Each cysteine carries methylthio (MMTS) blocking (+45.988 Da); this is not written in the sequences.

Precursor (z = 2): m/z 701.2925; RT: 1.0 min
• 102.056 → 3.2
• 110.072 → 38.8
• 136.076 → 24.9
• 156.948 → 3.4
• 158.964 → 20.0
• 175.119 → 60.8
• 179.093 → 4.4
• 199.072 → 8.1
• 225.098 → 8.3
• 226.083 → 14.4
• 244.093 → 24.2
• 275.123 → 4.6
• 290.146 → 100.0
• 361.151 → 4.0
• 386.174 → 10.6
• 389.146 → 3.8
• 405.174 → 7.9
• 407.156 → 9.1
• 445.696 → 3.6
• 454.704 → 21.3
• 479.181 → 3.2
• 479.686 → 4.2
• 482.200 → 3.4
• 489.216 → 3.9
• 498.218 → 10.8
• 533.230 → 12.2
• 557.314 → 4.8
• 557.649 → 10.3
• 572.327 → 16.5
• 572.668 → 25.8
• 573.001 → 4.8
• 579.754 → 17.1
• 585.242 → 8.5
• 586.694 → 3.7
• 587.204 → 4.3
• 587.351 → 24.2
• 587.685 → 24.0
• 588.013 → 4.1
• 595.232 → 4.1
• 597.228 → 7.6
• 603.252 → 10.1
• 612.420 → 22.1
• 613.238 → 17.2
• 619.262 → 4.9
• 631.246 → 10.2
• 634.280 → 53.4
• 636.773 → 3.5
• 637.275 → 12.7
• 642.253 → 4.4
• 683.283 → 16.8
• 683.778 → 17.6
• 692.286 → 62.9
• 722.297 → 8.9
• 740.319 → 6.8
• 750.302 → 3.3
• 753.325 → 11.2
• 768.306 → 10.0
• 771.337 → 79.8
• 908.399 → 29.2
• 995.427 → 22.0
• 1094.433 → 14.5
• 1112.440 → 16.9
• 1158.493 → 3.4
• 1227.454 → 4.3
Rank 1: ENYSHHTQDDR (99%)
Mods: none; Elemental formula: C56H80N20O23; Monoisotopic mass: 1400.5705 Da; Mass error: -0.1 ppm; Explained intensity: 72%; Bond coverage: 10 of 10; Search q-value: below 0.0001; Taxon: Homo sapiens; Order not shown by the fragments: none
Fragment annotation:
• 102.056 → 3.2 "a1"
• 110.072 → 38.8 "H immonium"
• 136.076 → 24.9 "Y immonium"
• 156.948 → 3.4 "?"
• 158.964 → 20.0 "?"
• 175.119 → 60.8 "y1"
• 179.093 → 4.4 "?"
• 199.072 → 8.1 "?"
• 225.098 → 8.3 "SH internal"
• 226.083 → 14.4 "b2-18"
• 244.093 → 24.2 "b2"
• 275.123 → 4.6 "HH internal"
• 290.146 → 100.0 "y2"
• 361.151 → 4.0 "?"
• 386.174 → 10.6 "y6^2"
• 389.146 → 3.8 "b3-18"
• 405.174 → 7.9 "y3"
• 407.156 → 9.1 "b3"
• 445.696 → 3.6 "y7-18^2"
• 454.704 → 21.3 "y7^2"
• 479.181 → 3.2 "?"
• 479.686 → 4.2 "?"
• 482.200 → 3.4 "HTQD internal"
• 489.216 → 3.9 "y8-18^2"
• 498.218 → 10.8 "y8^2"
• 533.230 → 12.2 "y4"
• 557.314 → 4.8 "?"
• 557.649 → 10.3 "?"
• 572.327 → 16.5 "?"
• 572.668 → 25.8 "?"
• 573.001 → 4.8 "?"
• 579.754 → 17.1 "y9^2"
• 585.242 → 8.5 "?"
• 586.694 → 3.7 "?"
• 587.204 → 4.3 "?"
• 587.351 → 24.2 "?"
• 587.685 → 24.0 "?"
• 588.013 → 4.1 "?"
• 595.232 → 4.1 "?"
• 597.228 → 7.6 "?"
• 603.252 → 10.1 "a5"
• 612.420 → 22.1 "?"
• 613.238 → 17.2 "b5-18"
• 619.262 → 4.9 "?"
• 631.246 → 10.2 "b5"
• 634.280 → 53.4 "y5"
• 636.773 → 3.5 "y10^2"
• 637.275 → 12.7 "?"
• 642.253 → 4.4 "?"
• 683.283 → 16.8 "?"
• 683.778 → 17.6 "?"
• 692.286 → 62.9 "p-18^2"
• 722.297 → 8.9 "?"
• 740.319 → 6.8 "?"
• 750.302 → 3.3 "b6-18"
• 753.325 → 11.2 "y6-18"
• 768.306 → 10.0 "b6"
• 771.337 → 79.8 "y6"
• 908.399 → 29.2 "y7"
• 995.427 → 22.0 "y8"
• 1094.433 → 14.5 "b9-18"
• 1112.440 → 16.9 "b9"
• 1158.493 → 3.4 "y9"
• 1227.454 → 4.3 "?"

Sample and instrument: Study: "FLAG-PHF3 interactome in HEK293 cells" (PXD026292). Taxon: Homo sapiens. Anti-FLAG M2 immunoprecipitation from transfected HEK293T lysates, glycine elution, reduction/alkylation, trypsin digest, C18 StageTip desalting; nanoLC (PepMap C18, 120 min gradient) on Q Exactive, data-dependent top-12 MS/MS. Sample conditions: strain: HEK293T; material: cells (anti-FLAG immunoprecipitate); time: 48 h after transfection; extract: glycine eluate, trypsin digest. The digest was prepared with trypsin. Instrument: Q Exactive; fragmentation: HCD.